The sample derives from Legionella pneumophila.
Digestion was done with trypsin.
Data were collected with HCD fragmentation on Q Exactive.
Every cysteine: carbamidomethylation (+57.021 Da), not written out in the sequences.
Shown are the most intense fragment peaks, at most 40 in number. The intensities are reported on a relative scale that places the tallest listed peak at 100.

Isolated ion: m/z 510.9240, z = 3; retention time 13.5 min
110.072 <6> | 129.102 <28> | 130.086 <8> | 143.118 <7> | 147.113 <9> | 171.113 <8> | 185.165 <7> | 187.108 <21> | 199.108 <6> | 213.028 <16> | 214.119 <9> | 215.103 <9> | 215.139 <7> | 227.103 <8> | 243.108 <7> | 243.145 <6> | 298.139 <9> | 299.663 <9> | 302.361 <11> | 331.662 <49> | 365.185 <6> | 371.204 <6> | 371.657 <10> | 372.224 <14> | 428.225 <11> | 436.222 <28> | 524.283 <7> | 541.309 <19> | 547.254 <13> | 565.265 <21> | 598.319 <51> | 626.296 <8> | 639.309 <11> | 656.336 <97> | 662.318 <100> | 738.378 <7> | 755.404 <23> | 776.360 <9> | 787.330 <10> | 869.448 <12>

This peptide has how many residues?
14 residues.

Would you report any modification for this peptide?
Yes. The peptide carries the following: oxidation on M12.

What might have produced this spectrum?
KNQGIDVNPEAM[Oxidation]AK
Confidence: 99%

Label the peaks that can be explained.
y1-H2O 129.102; y1-NH3 130.086; int GI-CO 143.118; y1 147.113; int GI 171.113; int DV-CO 187.108; int PE-CO 199.108; int VN 214.119; int DV 215.103; int PE 227.103; int NQ 243.108; b2 243.145; int PEA 298.139; y6-CH4SO^2 299.663; y6^2 331.662; y3 365.185; b3 371.204; y4-CH4SO 372.224; b4 428.225; y4 436.222; b5-NH3 524.283; b5 541.309; y5-H2O 547.254; y5 565.265; y6-CH4SO 598.319; b6-NH3 639.309; b6 656.336; y6 662.318; b7-NH3 738.378; b7 755.404; y7 776.360; b8 869.448

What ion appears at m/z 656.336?
Ion b6 is the peak at m/z 656.336: the first 6 residues (KNQGID), charge 1+.

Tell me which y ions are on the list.
y1, y3, y4, y5, y6 and y7.